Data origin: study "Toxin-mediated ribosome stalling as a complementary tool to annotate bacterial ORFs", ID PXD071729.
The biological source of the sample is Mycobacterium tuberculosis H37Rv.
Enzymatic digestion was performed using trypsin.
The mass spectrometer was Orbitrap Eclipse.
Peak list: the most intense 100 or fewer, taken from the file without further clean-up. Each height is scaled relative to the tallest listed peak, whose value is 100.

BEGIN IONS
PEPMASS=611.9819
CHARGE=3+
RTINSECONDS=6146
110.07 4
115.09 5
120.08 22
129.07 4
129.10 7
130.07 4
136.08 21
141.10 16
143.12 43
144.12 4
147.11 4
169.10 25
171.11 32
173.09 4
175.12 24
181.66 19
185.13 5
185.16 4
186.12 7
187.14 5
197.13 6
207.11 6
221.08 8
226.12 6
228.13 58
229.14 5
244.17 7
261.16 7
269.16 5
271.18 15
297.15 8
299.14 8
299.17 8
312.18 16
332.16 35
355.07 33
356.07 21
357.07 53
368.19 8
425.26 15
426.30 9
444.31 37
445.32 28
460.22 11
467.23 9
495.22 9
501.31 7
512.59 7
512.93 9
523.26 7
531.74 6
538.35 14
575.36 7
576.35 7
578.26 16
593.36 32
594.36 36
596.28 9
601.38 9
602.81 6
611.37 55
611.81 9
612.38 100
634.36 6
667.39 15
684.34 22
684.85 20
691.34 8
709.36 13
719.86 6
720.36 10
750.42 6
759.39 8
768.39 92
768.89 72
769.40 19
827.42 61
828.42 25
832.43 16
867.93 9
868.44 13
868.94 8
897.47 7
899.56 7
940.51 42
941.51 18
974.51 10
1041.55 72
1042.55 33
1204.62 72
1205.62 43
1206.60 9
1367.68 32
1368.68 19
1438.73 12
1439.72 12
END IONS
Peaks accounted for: {"175.12": "y1", "312.18": "y2", "425.26": "y3", "538.35": "y4", "667.39": "y5", "827.42": "y6", "940.51": "y7", "1041.55": "y8", "1204.62": "y9", "602.81": "y9 2+", "1367.68": "y10", "684.34": "y10 2+", "1438.73": "y11", "719.86": "y11 2+", "768.39": "y12 2+", "832.43": "y14 2+", "867.93": "y15 2+", "171.11": "b2", "228.13": "b3", "299.17": "b4", "261.16": "y4-NH3 2+", "759.39": "y12-H2O 2+", "143.12": "a2", "271.18": "a4", "129.07": "internal-AG", "141.10": "internal-AP-CO", "169.10": "internal-AP", "226.12": "internal-GAP", "332.16": "internal-PAY", "495.22": "internal-PAYY", "596.28": "internal-PAYYT", "709.36": "internal-PAYYTI", "110.07": "imm. H", "136.08": "imm. Y", "144.12": "a2 iso1", "229.14": "b3 iso1", "684.85": "y10 2+ iso1", "720.36": "y11 2+ iso1", "768.89": "y12 2+ iso1", "769.40": "y12 2+ iso2", "828.42": "y6 iso1", "868.44": "y15 2+ iso1", "868.94": "y15 2+ iso2", "941.51": "y7 iso1", "1042.55": "y8 iso1", "1205.62": "y9 iso1", "1368.68": "y10 iso1"}
Rank 1: VAGAPAYYTIC[+57.0215]ELLHR (99%)
Mods: carbamidomethylation on C11; Elemental formula: C83H128N22O23S; Precursor mass error: -0.3 ppm; Share of listed intensity explained: 61%; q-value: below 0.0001; Taxon: Mycobacterium tuberculosis; Measured neutral mass: 1832.924 Da